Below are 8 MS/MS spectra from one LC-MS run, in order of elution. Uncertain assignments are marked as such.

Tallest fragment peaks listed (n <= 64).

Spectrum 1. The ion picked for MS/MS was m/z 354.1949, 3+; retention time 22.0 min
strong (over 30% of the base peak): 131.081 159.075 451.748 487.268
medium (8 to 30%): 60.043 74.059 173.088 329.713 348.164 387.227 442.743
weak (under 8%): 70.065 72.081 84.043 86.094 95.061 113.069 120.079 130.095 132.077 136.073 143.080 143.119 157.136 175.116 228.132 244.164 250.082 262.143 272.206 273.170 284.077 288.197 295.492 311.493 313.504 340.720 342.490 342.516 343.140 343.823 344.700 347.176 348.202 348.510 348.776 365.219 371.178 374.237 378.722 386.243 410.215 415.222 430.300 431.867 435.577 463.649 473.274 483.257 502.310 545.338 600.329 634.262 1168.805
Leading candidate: unknown

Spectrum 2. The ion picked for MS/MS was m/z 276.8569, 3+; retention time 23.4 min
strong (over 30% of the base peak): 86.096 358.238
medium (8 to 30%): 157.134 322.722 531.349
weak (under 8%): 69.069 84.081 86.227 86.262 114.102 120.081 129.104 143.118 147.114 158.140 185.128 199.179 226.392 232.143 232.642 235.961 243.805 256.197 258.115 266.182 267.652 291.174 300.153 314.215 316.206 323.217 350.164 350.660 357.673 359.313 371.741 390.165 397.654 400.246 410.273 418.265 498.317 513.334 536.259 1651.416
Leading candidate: LALIK[Methyl]EK [tentative, 60%]; alternatively IALIK[Methyl]EK [doubtful, 15%]; alternatively LALIKE[Methyl]K [doubtful, 15%]
What each peak is (first sequence): immonium L/I 86.096; y6++ 358.238; a2 157.134; y5++ 322.722; y4 531.349; y1 147.114; immonium K-NH3 84.081; y4-H2O 513.334; b2 185.128; y3 418.265; y4++ 266.182; y1-H2O 129.104

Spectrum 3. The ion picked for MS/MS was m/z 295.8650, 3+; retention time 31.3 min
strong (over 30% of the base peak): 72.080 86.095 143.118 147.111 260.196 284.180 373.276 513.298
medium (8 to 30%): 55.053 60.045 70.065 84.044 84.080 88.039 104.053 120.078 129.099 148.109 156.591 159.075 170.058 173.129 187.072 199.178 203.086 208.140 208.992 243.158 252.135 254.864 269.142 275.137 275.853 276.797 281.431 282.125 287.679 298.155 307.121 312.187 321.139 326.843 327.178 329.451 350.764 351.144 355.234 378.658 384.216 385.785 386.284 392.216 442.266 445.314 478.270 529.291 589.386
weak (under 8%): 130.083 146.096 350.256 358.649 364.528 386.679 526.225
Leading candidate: DAK[Methyl]LALIK [leaning, 70%]; alternatively DAK[Methyl]IALIK [doubtful, 15%]; alternatively another sequence or form [doubtful, 15%]
What each peak is (first sequence): immonium L/I 86.095; y2 260.196; y3 373.276; b5 513.298; y1 147.111; a1 88.039; b4 442.266; immonium K-NH3 84.080; b2 187.072; y7++ 385.785; a2 159.075; y6++ 350.256; y1-NH3 130.083

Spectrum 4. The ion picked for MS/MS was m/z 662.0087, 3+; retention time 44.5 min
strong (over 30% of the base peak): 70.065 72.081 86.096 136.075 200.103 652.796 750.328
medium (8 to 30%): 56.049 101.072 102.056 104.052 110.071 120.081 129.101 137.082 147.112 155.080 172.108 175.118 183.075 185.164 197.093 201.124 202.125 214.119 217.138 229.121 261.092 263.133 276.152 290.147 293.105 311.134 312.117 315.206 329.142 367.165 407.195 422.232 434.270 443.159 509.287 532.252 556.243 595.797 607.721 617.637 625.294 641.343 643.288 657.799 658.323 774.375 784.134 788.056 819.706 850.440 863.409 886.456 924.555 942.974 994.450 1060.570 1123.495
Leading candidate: VNAGDQPGADLGPLITPQAK, carrying a sodium ion in place of a proton (+21.982 Da) at an undetermined site [tentative, 40%]; alternatively another sequence or form [tentative, 60%]
What each peak is: immonium L/I 86.096; immonium V 72.081; immonium P 70.065; b2 214.119; y19++ 942.974; b2-NH3 197.093; y8++ 434.270; y2-NH3 201.124; y1 147.112; y17++ 850.440; y9 924.555; immonium Q 101.072

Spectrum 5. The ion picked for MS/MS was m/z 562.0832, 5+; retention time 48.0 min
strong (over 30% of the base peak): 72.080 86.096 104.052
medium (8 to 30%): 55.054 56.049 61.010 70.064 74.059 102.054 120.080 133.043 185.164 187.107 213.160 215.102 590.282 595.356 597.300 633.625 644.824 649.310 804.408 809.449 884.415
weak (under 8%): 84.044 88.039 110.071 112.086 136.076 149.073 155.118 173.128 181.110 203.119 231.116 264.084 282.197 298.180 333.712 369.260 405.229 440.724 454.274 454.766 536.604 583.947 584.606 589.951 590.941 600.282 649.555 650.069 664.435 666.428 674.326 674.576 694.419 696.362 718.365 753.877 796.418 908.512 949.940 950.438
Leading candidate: unassigned

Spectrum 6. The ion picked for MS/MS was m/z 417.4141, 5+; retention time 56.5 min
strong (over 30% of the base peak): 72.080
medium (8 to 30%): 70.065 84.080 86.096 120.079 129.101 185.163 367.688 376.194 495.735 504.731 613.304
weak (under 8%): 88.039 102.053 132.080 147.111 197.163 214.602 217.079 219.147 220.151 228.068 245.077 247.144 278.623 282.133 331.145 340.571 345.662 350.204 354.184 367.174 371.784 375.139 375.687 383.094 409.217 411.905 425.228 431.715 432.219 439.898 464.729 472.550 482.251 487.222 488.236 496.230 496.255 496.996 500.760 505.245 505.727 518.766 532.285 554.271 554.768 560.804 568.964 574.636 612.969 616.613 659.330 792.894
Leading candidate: unidentified

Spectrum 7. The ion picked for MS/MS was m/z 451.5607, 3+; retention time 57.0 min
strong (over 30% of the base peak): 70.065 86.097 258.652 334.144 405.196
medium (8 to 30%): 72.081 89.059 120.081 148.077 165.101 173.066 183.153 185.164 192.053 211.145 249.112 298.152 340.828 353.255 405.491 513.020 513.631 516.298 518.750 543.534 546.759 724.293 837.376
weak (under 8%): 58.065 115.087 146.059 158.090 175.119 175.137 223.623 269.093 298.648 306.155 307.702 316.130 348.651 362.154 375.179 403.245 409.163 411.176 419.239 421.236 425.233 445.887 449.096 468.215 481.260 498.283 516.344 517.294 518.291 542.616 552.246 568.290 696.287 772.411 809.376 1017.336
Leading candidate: FLVGPDGIPIMR plus a calcium ion in place of two protons (+37.947 Da), site not determined [fairly confident, 90%]
What each peak is: y4++ 258.652; immonium P 70.065; immonium L/I 86.097; y4 516.298; immonium F 120.081; b8 837.376; immonium V 72.081; y10++ 546.759; internal IP 211.145; b7 724.293; y3 419.239; y7-H2O++ 411.176; y4-H2O 498.283; precursor-NH3+++ 445.887; y2 306.155; y1 175.119; y1-NH3 158.090

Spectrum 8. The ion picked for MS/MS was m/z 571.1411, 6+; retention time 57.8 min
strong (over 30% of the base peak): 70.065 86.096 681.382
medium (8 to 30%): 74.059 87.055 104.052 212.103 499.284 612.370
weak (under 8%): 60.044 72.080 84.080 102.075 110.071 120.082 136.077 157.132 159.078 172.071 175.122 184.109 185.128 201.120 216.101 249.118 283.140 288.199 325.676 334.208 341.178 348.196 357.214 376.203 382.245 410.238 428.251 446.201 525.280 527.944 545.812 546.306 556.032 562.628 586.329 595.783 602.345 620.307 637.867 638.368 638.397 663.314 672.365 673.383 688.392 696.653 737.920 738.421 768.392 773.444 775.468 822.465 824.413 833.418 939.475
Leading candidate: K[Methyl]VADALTNAVAHVDDMPNALSALSDLHAHK[Methyl]LR [doubtful, 30%]; alternatively KVAD[Methyl]ALTNAVAHVDDMPNALSALSDLHAHK[Methyl]LR [doubtful, 5%]; alternatively another sequence or form [leaning, 65%]
What each peak is (first sequence): immonium L/I 86.096; immonium P 70.065; y12++ 681.382; immonium M 104.052; immonium T 74.059; internal PN 212.103; b5 499.284; immonium N 87.055; b6 612.370; b16++ 833.418; b7++ 357.214; y10++ 602.345; internal PNA 283.140; immonium H 110.071; b4 428.251; y5 638.397; immonium V 72.080; y13++ 13C 738.421; y16+++ 586.329; internal AL-CO 157.132; internal PN-CO 184.109; b4-H2O 410.238; b16-H2O++ 824.413; internal AL 185.128; y13++ 737.920; y2 288.199; y1 175.122; immonium S 60.044; y9++ 545.812; y14++ 773.444; y6 775.468; y11++ 637.867

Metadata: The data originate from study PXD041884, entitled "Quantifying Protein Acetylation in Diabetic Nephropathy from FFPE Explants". Source species: Homo sapiens. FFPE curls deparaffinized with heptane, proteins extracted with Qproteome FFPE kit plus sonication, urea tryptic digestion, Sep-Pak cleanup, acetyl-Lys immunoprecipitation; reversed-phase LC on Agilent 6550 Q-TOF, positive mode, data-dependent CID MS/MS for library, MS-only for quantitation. Recorded for this sample: material: kidney explant tissue (formalin-fixed paraffin-embedded); clinical group: diabetic kidney disease. The digestion used trypsin. Instrument and fragmentation method: 6550 iFunnel Q-TOF LC/MS, CID.